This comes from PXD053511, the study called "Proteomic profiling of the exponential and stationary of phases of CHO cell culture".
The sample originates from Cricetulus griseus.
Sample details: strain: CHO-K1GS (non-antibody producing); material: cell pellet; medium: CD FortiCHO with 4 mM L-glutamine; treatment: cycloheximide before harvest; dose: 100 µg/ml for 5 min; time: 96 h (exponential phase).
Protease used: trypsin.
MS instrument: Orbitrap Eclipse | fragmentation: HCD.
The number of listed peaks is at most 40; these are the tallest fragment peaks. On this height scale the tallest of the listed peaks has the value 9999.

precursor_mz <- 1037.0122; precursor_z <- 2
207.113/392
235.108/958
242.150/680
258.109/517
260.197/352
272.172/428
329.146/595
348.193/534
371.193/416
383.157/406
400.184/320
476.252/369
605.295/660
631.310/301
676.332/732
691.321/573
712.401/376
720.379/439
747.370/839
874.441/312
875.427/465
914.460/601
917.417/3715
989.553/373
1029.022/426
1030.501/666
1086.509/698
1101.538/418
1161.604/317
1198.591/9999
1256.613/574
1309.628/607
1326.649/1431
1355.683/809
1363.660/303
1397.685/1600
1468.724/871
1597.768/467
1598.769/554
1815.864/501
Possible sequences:
1) AYLQEAAQPALPEAC(cam)STPR 0.99
Modified residues: carbamidomethylation on C15
Formula: C89H141N25O30S
Precursor error: +4.9 ppm
Matched intensity: 81%
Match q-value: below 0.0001
Observed mass: 2072.010 Da
Order not fixed by the main ion series: A1-Y2, P12-E13, A14-T17, P18-R19
Annotated peaks: 1198.591 [y11], 917.417 [y8], 1397.685 [y13], 1326.649 [y12], 235.108 [b2], 1468.724 [y14], 747.370 [b7], 676.332 [b6], 242.150 [int(LQ)], 1030.501 [y9], 605.295 [b5], 1309.628 [y12-17], 329.146 [int(QEA)], 691.321 [y6], 1598.769 [y15 isotope], 348.193 [b3], 258.109 [int(QE)], 1597.768 [y15], 875.427 [b8], 272.172 [y2], 1101.538 [y10], 371.193 [int(LQE)], 207.113 [a2], 476.252 [b4], 400.184 [int(QEAA)]